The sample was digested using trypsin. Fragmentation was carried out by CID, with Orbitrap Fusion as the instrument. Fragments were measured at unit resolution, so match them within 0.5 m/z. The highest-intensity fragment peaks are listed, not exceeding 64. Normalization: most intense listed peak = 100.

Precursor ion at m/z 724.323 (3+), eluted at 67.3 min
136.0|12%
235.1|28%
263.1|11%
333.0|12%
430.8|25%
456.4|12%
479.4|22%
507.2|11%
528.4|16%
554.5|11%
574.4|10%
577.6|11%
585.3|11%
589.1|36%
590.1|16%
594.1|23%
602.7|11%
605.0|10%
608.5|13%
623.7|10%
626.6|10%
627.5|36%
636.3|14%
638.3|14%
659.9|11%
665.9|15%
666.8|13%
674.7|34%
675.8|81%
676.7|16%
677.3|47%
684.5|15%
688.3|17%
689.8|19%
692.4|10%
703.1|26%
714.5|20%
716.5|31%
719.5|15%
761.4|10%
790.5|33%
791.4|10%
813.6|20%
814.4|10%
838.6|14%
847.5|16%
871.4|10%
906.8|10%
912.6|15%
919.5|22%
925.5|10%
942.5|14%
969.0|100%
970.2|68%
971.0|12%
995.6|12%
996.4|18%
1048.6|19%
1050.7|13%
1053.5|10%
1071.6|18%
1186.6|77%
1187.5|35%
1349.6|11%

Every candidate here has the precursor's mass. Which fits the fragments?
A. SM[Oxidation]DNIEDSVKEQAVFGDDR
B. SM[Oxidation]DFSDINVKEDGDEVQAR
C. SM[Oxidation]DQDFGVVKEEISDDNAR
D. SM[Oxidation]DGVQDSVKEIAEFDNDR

C. Matches among the b and y ions: 4 for A, 5 for B, 15 for C and 4 for D.

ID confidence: 0.99
Ion assignments: 235.1 = b2, 589.1 = y10++, 638.3 = y11++, 677.3 = y6, 688.3 = y12++, 716.5 = y13++, 790.5 = y7, 838.6 = y15-H2O++, 847.5 = y15++, 906.8 = b16++, 919.5 = y8, 969.0 = y17++, 995.6 = b9, 1048.6 = y9